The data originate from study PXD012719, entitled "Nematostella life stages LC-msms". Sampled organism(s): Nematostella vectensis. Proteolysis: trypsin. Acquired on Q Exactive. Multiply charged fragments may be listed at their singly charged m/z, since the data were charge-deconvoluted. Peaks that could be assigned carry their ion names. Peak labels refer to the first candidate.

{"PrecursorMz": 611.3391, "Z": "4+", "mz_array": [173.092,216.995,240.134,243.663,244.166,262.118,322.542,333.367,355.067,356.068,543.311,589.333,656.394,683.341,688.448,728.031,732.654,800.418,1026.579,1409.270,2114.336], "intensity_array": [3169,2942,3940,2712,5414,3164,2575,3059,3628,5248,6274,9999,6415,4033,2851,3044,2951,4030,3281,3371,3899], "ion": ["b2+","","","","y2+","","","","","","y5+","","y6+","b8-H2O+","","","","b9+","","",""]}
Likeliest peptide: TAITDAAGVASLLTTAETVIVEAPK, 60%; anything else, 40%
Precursor neutral mass: 2441.327 Da